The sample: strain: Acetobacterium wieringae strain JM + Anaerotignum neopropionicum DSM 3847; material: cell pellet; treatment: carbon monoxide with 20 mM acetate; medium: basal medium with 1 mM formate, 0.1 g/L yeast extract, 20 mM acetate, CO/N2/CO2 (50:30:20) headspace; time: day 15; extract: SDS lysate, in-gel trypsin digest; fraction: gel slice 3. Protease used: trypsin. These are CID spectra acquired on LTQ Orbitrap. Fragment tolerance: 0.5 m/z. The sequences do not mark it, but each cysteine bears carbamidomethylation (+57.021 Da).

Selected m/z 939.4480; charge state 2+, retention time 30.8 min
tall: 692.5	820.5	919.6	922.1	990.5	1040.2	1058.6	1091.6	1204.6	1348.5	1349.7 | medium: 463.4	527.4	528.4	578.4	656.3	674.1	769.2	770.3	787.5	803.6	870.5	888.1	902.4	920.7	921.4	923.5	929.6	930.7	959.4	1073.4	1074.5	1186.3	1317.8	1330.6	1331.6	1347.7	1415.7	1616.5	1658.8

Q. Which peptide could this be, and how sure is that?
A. TETNDIITAVQNDSNSR (99%)

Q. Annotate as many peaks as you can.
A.
y4 463.4
y5 578.4
y6 692.5
y7 820.5
y8 919.6
y9 990.5
y10 1091.6
y11 1204.6
y12 1317.8
b7 787.5
b9 959.4
b10 1058.6
y8-17 902.4
y10-18 1073.4
y10-17 1074.5
b6-18 656.3
b8-18 870.5
b6 or y6-18 674.1
p-18^2 930.7
y8 M+1 920.7

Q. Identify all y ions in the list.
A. y4, y5, y6, y7, y8, y9, y10, y11 and y12.

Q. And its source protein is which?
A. BppU N-terminal domain-containing protein (CLNEO_07340, A0A136WG25, Anaerotignum neopropionicum), residues 14 to 30.

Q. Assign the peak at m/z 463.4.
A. Peak m/z 463.4 -> y4: the last 4 residues (SNSR), charge 1+.

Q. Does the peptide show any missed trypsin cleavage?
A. Missed cleavages: none.